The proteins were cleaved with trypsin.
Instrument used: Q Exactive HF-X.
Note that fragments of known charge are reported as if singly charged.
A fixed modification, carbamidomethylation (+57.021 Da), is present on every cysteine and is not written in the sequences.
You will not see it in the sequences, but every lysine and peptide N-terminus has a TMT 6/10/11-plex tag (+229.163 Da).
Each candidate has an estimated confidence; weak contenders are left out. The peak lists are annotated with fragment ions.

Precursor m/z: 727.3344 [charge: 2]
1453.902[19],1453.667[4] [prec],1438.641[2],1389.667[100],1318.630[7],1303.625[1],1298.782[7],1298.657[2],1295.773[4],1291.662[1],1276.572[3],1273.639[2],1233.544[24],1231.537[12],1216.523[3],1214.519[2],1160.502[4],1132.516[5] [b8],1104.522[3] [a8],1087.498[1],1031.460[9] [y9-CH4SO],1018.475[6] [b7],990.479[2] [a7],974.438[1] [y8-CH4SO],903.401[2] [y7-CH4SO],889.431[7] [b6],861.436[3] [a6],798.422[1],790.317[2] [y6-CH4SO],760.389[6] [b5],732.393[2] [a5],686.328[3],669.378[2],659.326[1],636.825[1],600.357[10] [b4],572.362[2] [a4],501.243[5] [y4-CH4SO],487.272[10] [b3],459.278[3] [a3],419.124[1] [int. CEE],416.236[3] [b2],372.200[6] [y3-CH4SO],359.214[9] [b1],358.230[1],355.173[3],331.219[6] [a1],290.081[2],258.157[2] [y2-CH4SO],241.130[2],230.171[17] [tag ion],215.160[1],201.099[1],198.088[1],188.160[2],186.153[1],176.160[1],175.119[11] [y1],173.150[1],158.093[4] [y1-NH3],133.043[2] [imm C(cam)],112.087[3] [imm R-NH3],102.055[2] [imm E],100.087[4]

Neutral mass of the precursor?
1452.654 Da, where the mass equals 2 times (m/z − 1.00728).

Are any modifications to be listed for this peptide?
Yes. Reportable: oxidation on M9.

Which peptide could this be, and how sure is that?
1) EGALCEENM[Oxidation]R - almost certain